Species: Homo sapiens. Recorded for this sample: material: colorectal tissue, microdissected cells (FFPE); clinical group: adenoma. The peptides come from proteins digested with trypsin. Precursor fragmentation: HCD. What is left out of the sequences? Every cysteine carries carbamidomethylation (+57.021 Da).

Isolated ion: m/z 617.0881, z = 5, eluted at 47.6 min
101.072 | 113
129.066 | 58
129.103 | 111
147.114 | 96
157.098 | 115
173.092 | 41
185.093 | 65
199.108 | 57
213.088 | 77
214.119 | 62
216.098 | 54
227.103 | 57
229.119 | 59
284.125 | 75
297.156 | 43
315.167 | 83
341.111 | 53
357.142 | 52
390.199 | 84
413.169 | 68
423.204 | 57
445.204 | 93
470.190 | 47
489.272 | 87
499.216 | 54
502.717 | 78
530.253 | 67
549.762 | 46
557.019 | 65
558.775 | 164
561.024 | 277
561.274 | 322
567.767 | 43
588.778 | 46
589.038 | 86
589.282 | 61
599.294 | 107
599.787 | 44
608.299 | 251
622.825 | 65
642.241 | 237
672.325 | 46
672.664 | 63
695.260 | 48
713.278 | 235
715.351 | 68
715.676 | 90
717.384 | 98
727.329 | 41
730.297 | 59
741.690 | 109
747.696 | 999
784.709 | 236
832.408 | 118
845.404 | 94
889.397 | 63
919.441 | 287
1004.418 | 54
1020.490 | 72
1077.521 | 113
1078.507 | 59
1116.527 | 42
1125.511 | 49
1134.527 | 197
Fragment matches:
mz,ion
147.114,y1
558.775,y10^2
622.825,y11^2
672.325,y18^3
715.351,y19^3
747.696,y20^3
213.088,b2
284.125,b3
413.169,b4
470.190,b5
642.241,b7
713.278,b8
129.103,y1-18
695.260,b8-18
185.093,a2
297.156,AQP internal
101.072,Imm-Q
672.664,y18^3+i
Hits: {"DPAEGDGAQPEETPRDGDKPEETQGKAEK": "90%"}
Chemical formula: C125H197N37O54 | Precursor mass error: +7.6 ppm | Matched intensity: 38% | Cleavages seen: 12 of 28 | Protein's organism: Homo sapiens | Residues the ladder does not order: D1-P2, D6-G7, E12-D18, P20-E28